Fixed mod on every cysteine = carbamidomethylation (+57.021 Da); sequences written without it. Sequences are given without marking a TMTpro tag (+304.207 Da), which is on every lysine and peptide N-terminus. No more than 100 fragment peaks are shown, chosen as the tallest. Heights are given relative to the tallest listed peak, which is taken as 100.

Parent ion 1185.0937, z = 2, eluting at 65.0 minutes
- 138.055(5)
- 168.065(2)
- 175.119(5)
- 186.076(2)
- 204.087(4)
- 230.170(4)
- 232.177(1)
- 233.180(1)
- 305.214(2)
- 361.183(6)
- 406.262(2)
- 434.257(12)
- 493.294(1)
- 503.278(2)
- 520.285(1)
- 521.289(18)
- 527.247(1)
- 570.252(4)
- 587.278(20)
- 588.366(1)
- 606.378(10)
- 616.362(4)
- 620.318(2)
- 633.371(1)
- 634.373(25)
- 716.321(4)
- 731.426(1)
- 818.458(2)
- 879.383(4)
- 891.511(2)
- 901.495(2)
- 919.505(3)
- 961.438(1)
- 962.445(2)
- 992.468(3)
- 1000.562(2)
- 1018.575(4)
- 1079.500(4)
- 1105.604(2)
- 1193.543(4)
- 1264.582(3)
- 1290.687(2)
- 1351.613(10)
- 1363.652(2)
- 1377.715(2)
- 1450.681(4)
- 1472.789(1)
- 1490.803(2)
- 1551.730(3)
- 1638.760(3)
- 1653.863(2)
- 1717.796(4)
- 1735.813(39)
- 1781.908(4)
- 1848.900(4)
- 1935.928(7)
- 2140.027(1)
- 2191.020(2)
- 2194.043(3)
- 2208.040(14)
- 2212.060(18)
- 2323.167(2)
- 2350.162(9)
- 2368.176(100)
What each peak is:
y1	175.119
y3	361.183
y5	587.278
y6	716.321
y7	879.383
y8	992.468
y9	1079.500
y10	1193.543
y11	1264.582
y12	1351.613
y13	1450.681
y14	1551.730
y15	1638.760
y16	1735.813
y17	1848.900
y18	1935.928
b1	434.257
b2	521.289
b3	634.373
b4	731.426
b5	818.458
b6	919.505
b7	1018.575
b8	1105.604
b10	1290.687
b11	1377.715
b12	1490.803
b13	1653.863
y5-NH3	570.252
y16-H2O	1717.796
b2-H2O	503.278
b3-H2O	616.362
b6-H2O	901.495
b7-H2O	1000.562
b12-H2O	1472.789
a1	406.262
a2	493.294
a3	606.378
a6	891.511
intact tag	305.214
Likeliest peptide: ESLPSTVSANSLYEPEGER (99%)
PTMs: only the fixed ones
Monoisotopic mass: 2368.1719 Da
Measured neutral mass: 2368.173 Da
Stretches of unproven order: P15-E16, G17-E18

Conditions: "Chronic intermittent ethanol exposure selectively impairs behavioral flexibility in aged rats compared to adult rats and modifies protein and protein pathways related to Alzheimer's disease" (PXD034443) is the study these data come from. Source organism: Rattus norvegicus. Experimental condition: material: hippocampus; time: young adult (8 weeks old at start); tmt mix: ethanol gavage and water gavage rats; fraction: 14. The peptides result from digestion with trypsin. Which instrument? Q Exactive HF.